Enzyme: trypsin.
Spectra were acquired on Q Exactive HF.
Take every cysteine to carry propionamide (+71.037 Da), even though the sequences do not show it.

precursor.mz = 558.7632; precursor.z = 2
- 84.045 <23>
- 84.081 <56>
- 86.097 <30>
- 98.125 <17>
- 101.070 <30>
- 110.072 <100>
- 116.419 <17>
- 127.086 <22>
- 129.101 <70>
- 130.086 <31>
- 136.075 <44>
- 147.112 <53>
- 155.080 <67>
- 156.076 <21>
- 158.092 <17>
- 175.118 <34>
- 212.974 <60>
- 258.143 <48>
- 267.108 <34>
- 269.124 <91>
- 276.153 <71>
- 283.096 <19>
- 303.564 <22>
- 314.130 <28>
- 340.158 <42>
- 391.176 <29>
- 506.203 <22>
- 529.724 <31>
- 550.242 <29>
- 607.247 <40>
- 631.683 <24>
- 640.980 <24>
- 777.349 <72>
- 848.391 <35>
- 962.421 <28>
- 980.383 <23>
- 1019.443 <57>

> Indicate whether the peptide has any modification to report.
Negative.

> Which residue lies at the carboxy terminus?
Lysine (K).

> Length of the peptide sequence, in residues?
A total of 11 residues.

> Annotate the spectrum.
147.112 [y1 +K] | 276.153 [y2 +E] | 391.176 [y3 +D] | 506.203 [y4 +D] | 607.247 [y5 +T] | 777.349 [y7 +GL] | 848.391 [y8 +A] | 962.421 [y9 +N] | 1019.443 [y10 +G] | 155.080 [b2 +PG] | 269.124 [b3 +N] | 340.158 [b4 +A] | 129.101 [y1-H2O] | 130.086 [y1-NH3] | 258.143 [y2-H2O] | 127.086 [a2] | 550.242 [precursor-NH3++] | 84.045 [imm(E-H2O)] | 84.081 [imm(K-NH3)] | 86.097 [imm(L/I)]

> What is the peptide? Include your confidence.
PGNAGLTDDEK
Confidence: confident, 99%
Other possibilities: none found

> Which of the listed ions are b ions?
b2, b3 and b4.

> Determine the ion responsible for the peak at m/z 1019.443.
It is y10 at m/z 1019.443: the last 10 residues (GNAGLTDDEK), charge 1+.

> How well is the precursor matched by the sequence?
The m/z should be 558.7620 in theory, so the error is +2.1 ppm.